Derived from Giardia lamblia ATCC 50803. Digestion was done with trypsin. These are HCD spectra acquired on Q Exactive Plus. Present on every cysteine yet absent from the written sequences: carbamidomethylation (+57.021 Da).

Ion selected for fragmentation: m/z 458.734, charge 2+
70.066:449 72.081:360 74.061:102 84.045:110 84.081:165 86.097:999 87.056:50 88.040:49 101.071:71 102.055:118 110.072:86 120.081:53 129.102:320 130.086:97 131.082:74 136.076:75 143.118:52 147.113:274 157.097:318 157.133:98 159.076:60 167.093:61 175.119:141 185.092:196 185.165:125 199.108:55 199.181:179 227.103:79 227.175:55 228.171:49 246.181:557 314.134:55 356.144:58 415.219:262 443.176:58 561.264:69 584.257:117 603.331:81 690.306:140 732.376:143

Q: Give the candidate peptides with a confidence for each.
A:
* SPEEIDVK 0.99

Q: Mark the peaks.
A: y1 +K = 147.11 | y2 +V = 246.18 | y5 +EID = 603.33 | y6 +E = 732.38 | y7(2+) +P = 415.22 | b2 +SP = 185.09 | b3 +E = 314.13 | b4 +E = 443.18 | y1-H2O = 129.10 | y1-NH3 = 130.09 | y2-H2O = 228.17 | a2 = 157.10 | int(PE-CO) = 199.11 | int(PE) = 227.10 | int(PEE) = 356.14 | int(PEEID) = 584.26 | Imm-P = 70.07 | Imm-V = 72.08 | Imm-E-H2O = 84.05 | Imm-K-NH3 = 84.08 | Imm-L/I = 86.10 | Imm-D = 88.04 | Imm-E = 102.06

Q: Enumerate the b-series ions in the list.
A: b2, b3 and b4.